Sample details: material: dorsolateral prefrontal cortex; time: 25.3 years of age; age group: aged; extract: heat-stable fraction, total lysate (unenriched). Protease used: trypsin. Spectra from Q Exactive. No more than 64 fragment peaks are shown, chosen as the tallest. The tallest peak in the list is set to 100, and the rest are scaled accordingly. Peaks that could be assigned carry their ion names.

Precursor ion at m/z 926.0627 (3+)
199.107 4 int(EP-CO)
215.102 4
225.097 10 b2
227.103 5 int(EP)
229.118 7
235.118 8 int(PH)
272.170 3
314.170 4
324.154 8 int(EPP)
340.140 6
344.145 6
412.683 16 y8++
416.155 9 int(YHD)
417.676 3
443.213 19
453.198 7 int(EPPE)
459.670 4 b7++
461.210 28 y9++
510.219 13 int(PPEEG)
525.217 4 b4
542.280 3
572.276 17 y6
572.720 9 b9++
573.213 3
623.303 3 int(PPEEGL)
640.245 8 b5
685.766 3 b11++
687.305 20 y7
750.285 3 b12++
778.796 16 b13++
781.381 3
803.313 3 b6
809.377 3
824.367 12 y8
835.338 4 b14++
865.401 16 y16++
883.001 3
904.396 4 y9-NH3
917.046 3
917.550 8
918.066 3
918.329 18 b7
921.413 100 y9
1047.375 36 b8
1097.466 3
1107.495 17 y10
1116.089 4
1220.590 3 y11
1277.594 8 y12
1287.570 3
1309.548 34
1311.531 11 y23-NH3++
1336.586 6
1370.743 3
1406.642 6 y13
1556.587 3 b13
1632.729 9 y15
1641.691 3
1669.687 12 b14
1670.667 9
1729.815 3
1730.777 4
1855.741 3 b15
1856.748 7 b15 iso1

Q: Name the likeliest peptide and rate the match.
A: HSYHDYDEPPEEGLWPHDEGGPGR
Reliability: 99%
Next best: none close

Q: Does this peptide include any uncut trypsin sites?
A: It has none.

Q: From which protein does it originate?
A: Protein bassoon (Bsn, O88778, Rattus norvegicus), residues 3609 to 3632 (not unique: other genes encoding it, 2).